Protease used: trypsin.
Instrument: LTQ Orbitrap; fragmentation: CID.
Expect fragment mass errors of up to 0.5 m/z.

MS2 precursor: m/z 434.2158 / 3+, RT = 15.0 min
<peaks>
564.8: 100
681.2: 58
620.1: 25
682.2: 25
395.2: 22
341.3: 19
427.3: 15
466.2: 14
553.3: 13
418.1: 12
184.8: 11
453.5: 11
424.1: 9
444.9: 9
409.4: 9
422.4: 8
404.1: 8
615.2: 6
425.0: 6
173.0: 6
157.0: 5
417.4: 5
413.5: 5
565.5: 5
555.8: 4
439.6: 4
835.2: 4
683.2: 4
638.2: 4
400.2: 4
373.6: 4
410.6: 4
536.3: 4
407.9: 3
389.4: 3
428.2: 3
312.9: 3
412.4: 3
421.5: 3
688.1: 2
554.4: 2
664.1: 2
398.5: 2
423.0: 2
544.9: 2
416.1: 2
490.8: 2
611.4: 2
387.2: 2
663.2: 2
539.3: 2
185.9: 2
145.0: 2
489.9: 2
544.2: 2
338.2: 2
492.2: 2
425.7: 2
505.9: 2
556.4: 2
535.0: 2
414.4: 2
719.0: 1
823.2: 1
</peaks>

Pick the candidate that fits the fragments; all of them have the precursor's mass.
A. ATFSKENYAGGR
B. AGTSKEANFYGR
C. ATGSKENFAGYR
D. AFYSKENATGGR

ATGSKENFAGYR, candidate C.

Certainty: high, 99%
Peak identities: 173.0 = b2 | 395.2 = y3 | 409.4 = b8-H2O++ | 418.1 = b8++ | 427.3 = b5-H2O | 444.9 = b9-H2O++ or b5 | 453.5 = b9++ | 466.2 = y4 | 536.3 = y9++ | 564.8 = y10++ | 615.2 = y11++